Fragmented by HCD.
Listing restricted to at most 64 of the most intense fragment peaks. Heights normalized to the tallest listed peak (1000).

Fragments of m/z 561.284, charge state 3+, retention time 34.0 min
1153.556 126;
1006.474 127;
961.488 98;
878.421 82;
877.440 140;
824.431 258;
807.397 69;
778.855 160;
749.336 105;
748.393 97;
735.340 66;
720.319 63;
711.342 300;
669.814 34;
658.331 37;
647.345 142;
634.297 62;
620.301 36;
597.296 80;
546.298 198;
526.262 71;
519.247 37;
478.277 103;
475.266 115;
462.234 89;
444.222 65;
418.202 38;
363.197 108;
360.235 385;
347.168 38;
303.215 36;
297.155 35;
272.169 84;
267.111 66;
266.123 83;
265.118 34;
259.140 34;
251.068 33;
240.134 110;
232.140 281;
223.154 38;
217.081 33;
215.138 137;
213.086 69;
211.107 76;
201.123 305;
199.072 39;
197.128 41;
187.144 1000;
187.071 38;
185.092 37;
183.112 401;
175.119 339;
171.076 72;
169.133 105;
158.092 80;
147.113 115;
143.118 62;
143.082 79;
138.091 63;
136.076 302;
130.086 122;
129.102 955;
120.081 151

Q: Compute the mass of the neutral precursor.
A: That works out to 1680.830 Da: (m/z − 1.00728) × 3.

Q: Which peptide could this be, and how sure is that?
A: TLGEKFEETTADGRK (prob. 99%)

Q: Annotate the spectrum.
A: 147.113 is y(1); 303.215 is y(2); 360.235 is y(3); 475.266 is y(4); 546.298 is y(5); 647.345 is y(6); 748.393 is y(7); 877.440 is y(8); 1006.474 is y(9); 1153.556 is y(10); 215.138 is b(2); 129.102 is y(1)-H2O; 130.086 is y(1)-NH3; 197.128 is b(2)-H2O; 187.144 is a(2); 462.234 is int. GEKF; 120.081 is immonium F